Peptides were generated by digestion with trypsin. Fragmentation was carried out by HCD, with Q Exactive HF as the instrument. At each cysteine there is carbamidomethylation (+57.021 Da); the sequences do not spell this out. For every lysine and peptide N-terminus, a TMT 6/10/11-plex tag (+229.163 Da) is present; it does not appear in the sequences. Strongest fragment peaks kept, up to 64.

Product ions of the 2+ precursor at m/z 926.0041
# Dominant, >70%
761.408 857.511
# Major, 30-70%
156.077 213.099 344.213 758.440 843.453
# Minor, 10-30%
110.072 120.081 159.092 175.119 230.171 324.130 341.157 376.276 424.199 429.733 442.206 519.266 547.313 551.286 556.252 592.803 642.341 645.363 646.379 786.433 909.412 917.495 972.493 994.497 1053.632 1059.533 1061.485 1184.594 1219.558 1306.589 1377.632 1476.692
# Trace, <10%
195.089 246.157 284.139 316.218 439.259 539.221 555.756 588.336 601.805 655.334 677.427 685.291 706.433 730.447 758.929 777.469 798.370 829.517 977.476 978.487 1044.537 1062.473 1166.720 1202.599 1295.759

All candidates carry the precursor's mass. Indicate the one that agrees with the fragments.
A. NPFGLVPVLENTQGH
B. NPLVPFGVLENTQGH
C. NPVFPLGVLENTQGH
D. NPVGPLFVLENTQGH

Option A: NPFGLVPVLENTQGH.

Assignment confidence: secure, 99%
Annotated peaks: 110.07 Imm-H | 120.08 Imm-F | 156.08 y1 | 195.09 y2-H2O | 213.10 y2 | 230.17 tag ion | 316.22 a1 | 324.13 y3-NH3 | 341.16 y3 | 344.21 b1 | 424.20 y4-H2O | 439.26 internal-PVLE | 442.21 y4 | 539.22 y5-NH3 | 556.25 y5 | 588.34 b3 | 645.36 b4 | 685.29 y6 | 730.45 a5 | 758.44 b5 | 798.37 y7 | 829.52 a6 | 857.51 b6 | 917.50 parent-NH3++ | 977.48 y9-NH3 | 978.49 y9-NH3 13C | 994.50 y9 | 1053.63 b8 | 1166.72 b9 | 1295.76 b10